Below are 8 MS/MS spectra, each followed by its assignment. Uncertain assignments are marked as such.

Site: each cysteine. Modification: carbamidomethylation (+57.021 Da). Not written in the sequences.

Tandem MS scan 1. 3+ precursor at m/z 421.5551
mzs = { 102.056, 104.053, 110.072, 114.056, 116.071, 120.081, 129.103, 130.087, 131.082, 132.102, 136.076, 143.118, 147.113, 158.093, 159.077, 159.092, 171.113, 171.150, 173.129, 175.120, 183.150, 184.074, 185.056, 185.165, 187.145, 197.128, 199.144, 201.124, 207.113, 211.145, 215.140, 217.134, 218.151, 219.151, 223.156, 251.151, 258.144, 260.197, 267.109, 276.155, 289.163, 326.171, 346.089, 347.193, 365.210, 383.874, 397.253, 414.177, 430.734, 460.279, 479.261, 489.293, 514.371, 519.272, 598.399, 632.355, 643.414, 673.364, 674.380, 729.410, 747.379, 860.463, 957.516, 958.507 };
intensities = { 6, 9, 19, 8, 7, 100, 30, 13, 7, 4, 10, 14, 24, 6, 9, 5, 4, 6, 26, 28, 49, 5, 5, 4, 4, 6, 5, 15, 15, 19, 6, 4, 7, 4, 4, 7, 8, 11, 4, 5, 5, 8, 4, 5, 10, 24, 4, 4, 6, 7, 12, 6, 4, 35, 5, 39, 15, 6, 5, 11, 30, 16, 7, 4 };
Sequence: ASFPLDE[Methyl]WKR, good
Mods: methylation on E7; Chemical formula: C59H87N15O16; Calculated mass: 1261.6455 Da; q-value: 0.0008
Peak assignments:
y1: 175.12
y3: 489.29
y4: 632.36
y5: 747.38
y6: 860.46
y6(2+): 430.73
y7: 957.52
y7(2+): 479.26
b2: 159.08
y1-NH3: 158.09
a2: 131.08
internal-PLD: 326.17
immonium F: 120.08
immonium W: 159.09

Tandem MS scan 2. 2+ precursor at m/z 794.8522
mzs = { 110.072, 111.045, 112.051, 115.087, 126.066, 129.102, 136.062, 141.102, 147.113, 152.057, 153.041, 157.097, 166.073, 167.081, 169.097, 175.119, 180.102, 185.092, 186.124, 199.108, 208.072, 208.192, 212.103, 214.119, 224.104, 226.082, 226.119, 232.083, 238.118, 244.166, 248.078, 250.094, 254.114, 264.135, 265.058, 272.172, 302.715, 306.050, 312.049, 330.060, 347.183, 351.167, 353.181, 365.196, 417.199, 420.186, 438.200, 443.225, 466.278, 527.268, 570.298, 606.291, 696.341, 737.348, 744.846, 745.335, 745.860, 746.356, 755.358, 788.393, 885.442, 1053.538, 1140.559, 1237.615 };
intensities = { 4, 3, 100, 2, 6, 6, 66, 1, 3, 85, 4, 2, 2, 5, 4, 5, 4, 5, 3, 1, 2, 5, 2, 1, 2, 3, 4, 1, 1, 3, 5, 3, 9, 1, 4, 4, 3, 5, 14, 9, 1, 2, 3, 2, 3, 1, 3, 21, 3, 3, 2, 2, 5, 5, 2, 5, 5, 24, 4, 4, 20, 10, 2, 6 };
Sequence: S[Phospho]PSPSPAPPSGSSTPR, good; alternatively SPS[Phospho]PSPAPPSGSSTPR, speculative
Same sequence; the site is what is uncertain.
Mods: phosphorylation on S1; Chemical formula: C63H102N19O27P; Calculated mass: 1587.6930 Da
Peak assignments (best match):
y1: 175.12
y2: 272.17
y8: 788.39
y9: 885.44
y9(2+): 443.23
y11: 1053.54
y11(2+): 527.27
y12: 1140.56
y13: 1237.62
b2: 265.06
b2-H3PO4: 167.08
b3-H3PO4: 254.11
b4-H3PO4: 351.17
b5-H3PO4: 438.20
b7-H3PO4: 606.29
p-H3PO4(2+): 745.86

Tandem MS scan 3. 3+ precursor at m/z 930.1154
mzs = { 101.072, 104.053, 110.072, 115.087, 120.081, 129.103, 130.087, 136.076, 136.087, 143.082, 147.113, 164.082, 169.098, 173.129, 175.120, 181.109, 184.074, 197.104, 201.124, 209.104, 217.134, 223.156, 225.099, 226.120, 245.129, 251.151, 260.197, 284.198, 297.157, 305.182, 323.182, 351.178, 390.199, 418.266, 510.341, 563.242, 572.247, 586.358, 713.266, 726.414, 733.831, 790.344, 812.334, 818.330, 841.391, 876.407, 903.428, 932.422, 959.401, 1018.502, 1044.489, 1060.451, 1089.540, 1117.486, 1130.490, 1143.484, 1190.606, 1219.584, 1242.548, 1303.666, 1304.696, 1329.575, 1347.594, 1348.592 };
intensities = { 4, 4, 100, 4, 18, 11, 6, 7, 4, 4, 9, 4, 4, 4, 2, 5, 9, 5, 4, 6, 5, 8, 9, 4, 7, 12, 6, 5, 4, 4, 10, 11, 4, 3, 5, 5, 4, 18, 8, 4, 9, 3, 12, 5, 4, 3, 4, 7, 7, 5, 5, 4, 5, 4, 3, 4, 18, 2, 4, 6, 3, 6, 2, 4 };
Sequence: AAAHSCDVFTTVSHITAYESEHLLK as its M+1 isotope, firm
Mods: only the fixed ones; Chemical formula: C122H187N33O40S; Calculated mass: 2786.3334 Da; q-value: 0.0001
Peak assignments:
y1: 147.11
y2: 260.20
y4: 510.34
y6: 726.41
y10: 1190.61
b2: 143.08
b4: 351.18
b7: 713.27
b8: 812.33
b9: 959.40
b10: 1060.45
b13: 1347.59
y1-H2O: 129.10
y1-NH3: 130.09
b11-H2O: 1143.48
b11-H2O(2+): 572.25
b12-H2O: 1242.55
b13-H2O: 1329.58
b14-H2O(2+): 733.83
b17-H2O(2+): 876.41
b21-H2O(2+): 1130.49
a2: 115.09
a4: 323.18
internal-TV-CO: 173.13
internal-AH-CO: 181.11
internal-HS-CO: 197.10
internal-TV: 201.12
internal-AH: 209.10
internal-HI-CO: 223.16
internal-HS: 225.10
internal-HI: 251.15
immonium H: 110.07
immonium F: 120.08
immonium Y: 136.08
b13 M+1: 1348.59

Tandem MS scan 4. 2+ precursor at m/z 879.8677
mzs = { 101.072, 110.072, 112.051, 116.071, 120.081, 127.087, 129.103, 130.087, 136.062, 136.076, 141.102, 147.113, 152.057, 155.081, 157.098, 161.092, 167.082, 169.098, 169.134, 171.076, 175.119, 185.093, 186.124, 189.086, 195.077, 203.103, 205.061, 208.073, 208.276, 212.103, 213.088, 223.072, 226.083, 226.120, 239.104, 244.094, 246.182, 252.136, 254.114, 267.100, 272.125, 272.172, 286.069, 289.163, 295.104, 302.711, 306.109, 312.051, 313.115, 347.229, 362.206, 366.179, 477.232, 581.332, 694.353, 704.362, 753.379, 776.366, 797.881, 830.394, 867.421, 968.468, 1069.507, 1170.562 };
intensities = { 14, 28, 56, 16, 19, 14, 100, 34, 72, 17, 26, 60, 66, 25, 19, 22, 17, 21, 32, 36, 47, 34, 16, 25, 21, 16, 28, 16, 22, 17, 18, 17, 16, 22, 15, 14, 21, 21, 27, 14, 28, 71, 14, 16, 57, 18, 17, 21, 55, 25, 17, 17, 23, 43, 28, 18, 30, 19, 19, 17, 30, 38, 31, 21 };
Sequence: MTST[Phospho]STTTNGDSFTVK as its M+1 isotope, speculative; alternatively MTS[Phospho]TSTTTNGDSFTVK as its M+1 isotope, speculative; alternatively MT[Phospho]STSTTTNGDSFTVK as its M+1 isotope, speculative; alternatively MTSTS[Phospho]TTTNGDSFTVK as its M+1 isotope, speculative
Same sequence; the site is what is uncertain.
Peak assignments (best match):
y1: 147.11
y2: 246.18
y3: 347.23
y5: 581.33
y7: 753.38
y8: 867.42
y9: 968.47
y10: 1069.51
y11: 1170.56
y1-H2O: 129.10
y1-NH3: 130.09
immonium F: 120.08

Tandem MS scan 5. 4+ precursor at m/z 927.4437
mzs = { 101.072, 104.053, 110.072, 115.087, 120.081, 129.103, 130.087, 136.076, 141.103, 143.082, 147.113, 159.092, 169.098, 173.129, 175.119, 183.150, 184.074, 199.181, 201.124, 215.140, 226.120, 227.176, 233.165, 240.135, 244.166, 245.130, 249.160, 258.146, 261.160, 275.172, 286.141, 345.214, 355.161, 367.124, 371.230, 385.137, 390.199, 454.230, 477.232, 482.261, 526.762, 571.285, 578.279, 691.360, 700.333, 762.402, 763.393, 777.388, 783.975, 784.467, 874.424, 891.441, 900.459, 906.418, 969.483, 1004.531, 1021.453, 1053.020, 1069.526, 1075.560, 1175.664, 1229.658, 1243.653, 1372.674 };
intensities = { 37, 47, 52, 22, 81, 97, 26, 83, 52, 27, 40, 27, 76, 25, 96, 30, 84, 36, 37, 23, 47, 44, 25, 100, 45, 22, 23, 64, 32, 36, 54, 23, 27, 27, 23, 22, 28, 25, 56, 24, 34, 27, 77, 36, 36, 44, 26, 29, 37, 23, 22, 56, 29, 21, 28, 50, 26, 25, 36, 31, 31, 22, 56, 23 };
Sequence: YASHAGISLSTAAAAGPAAGGGGGMMMDPAAIEALTSDQK as its M+2 isotope, good
Mods: none; Chemical formula: C155H250N44O55S3; Calculated mass: 3703.7280 Da; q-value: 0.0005
Peak assignments:
y1: 147.11
y2: 275.17
y3: 390.20
y4: 477.23
y5: 578.28
y6: 691.36
y7: 762.40
y8: 891.44
y9: 1004.53
y10: 1075.56
y12: 1243.65
b7: 700.33
b9: 900.46
b15: 1372.67
y1-H2O: 129.10
y1-NH3: 130.09
y2-NH3: 258.15
y8-NH3: 874.42
b10-H2O: 969.48
b12-H2O(2+): 571.29
internal-AGP: 226.12
internal-PAA: 240.14
internal-DPAA: 355.16
internal-GISL: 371.23
internal-PAAIE: 482.26
immonium Q: 101.07
immonium M: 104.05
immonium H: 110.07
immonium Y: 136.08

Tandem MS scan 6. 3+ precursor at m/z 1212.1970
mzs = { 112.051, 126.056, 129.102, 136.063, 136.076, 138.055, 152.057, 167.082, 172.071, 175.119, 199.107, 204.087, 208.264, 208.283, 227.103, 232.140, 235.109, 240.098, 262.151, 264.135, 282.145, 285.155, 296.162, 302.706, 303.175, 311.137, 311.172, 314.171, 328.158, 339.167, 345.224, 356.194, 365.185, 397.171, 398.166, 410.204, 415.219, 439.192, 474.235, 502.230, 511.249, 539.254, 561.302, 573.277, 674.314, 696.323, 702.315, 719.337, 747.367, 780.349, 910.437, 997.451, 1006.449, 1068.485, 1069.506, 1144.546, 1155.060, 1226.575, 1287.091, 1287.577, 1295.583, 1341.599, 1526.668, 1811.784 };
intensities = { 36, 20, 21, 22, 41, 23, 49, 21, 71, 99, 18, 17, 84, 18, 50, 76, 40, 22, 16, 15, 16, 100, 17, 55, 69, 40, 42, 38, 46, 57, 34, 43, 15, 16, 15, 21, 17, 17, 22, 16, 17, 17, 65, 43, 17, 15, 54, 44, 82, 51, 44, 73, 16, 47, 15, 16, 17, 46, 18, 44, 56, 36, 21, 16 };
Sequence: GNLAYAEPEPPST[Phospho]SSGPSPSTGQN[Deamidated]GTASYGESELGR as its M+1 isotope, fair
Peak assignments:
y1: 175.12
y2: 232.14
y3: 345.22
y5: 561.30
y7: 747.37
y8: 910.44
y9: 997.45
y10: 1068.49
y13: 1341.60
y15: 1526.67
y18: 1811.78
b2: 172.07
b3: 285.16
b4: 356.19
b7: 719.34
b12: 1226.58
y7-H2O(2+): 365.19
b4-NH3: 339.17
b5-NH3: 502.23
b6-NH3: 573.28
b7-NH3: 702.32
internal-EP-CO: 199.11
internal-EP: 227.10
internal-AY: 235.11
internal-PPS-H2O: 264.14
internal-PPS: 282.15
immonium Y: 136.08

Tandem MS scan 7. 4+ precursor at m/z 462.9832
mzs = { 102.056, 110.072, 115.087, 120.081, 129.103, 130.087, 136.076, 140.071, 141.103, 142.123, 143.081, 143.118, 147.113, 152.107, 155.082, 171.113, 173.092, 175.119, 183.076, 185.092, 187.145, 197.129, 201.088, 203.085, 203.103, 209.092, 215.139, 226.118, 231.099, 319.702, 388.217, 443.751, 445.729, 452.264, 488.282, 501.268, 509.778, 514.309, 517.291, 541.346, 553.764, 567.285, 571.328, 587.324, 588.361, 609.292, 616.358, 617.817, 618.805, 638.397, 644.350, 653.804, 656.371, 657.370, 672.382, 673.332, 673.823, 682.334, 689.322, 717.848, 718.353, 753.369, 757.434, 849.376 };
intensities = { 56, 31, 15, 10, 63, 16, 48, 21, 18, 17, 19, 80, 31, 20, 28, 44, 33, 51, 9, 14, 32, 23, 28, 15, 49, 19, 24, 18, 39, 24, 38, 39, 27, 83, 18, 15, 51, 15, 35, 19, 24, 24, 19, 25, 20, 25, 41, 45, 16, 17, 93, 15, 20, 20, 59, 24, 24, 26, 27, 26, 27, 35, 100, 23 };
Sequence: LTEAAETDDGE[Methyl]RRPFK, speculative; alternatively LTEAAETDDGER[Methyl]RPFK, speculative; alternatively LTEAAETDDGERR[Methyl]PFK, speculative
Same sequence; the site is what is uncertain.
Peak assignments (best match):
y1: 147.11
y7(2+): 452.26
y8(2+): 509.78
y9(2+): 567.29
y10(2+): 617.82
y11(2+): 682.33
y12(2+): 717.85
y13(2+): 753.37
b2: 215.14
y1-H2O: 129.10
y1-NH3: 130.09
y7-NH3(2+): 443.75
y8-NH3(2+): 501.27
y10-NH3(2+): 609.29
y11-H2O(2+): 673.33
y11-NH3(2+): 673.82
b2-H2O: 197.13
a2: 187.15
immonium E: 102.06
immonium F: 120.08
y12(2+) M+1: 718.35

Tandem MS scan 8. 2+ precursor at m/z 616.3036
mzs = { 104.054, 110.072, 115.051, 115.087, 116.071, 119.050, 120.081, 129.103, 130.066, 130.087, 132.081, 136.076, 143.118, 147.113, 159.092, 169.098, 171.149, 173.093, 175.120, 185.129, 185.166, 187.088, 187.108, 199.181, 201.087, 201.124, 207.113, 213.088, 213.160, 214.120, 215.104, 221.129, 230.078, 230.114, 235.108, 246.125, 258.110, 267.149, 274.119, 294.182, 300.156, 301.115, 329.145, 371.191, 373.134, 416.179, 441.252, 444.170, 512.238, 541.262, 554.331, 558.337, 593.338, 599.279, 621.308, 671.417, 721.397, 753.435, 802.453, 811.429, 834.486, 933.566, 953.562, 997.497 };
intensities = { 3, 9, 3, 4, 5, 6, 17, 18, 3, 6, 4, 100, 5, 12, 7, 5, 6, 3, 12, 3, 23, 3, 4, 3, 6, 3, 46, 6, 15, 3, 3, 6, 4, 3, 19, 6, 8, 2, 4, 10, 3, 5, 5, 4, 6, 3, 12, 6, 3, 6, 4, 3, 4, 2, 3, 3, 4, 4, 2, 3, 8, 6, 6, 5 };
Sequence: YAADNE[Methyl]LFFK, good
Mods: methylation on E6; Chemical formula: C59H82N12O17; Calculated mass: 1230.5921 Da; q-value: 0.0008
Peak assignments:
y1: 147.11
y2: 294.18
y3: 441.25
y4: 554.33
y6: 811.43
y8: 997.50
b2: 235.11
y1-H2O: 129.10
y1-NH3: 130.09
a2: 207.11
internal-DN: 230.08
internal-NE[Methyl]-CO: 230.11
internal-NE[Methyl]: 258.11
internal-ADN: 301.12
internal-NE[Methyl]L: 371.19
internal-DNE[Methyl]: 373.13
internal-ADNE[Methyl]: 444.17
immonium F: 120.08
immonium Y: 136.08

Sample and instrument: The sample comes from Neurospora crassa. Protease used: trypsin. Instrument of acquisition: Q Exactive.